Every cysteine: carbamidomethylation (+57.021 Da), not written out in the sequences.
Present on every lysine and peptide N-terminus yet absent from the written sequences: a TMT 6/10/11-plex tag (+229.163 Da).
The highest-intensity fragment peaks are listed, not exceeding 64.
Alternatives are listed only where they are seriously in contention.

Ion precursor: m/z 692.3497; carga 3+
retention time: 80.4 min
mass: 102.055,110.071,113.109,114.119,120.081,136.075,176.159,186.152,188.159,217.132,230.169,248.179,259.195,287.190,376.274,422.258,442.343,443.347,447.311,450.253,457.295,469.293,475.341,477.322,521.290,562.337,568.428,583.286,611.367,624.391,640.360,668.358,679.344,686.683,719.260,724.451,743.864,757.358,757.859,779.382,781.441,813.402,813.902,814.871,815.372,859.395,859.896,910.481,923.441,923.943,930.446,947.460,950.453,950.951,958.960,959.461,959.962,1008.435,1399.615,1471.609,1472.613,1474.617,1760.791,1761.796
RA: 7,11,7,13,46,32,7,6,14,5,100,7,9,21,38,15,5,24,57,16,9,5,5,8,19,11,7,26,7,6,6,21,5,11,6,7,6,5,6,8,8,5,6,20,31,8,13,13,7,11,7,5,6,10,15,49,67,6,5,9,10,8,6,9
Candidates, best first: {"GYAFIEFASFEDAK plus a sodium ion in place of a proton (+21.982 Da), site not determined": "fairly high"}
From protein: Nucleolin (Ncl, P09405); Position in protein: 525-538; Measured neutral mass: 2074.027 Da
Fragment ions: y1 376.274, y2 447.311, y3 562.337, y6 947.460, y8 2+ 583.286, y12 2+ 813.402, b1 287.190, b2 450.253, b3 521.290, b4 668.358, b5 781.441, b6 910.481, a1 259.195, a2 422.258, a4 640.360, parent-NH3 3+ 686.683, imm E 102.055, imm F 120.081, imm Y 136.075, intact tag 230.169, y12 2+ 13C 813.902

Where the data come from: Sampled organism(s): Mus musculus. Sample conditions: material: CD4+ T cell blasts; extract: streptavidin affinity purification; mixed: p110δ-AviTag vs control pull-down, unstimulated vs TCR-stimulated. Protease for the digest: trypsin. The spectra come from Q Exactive Plus, and fragmentation was by HCD.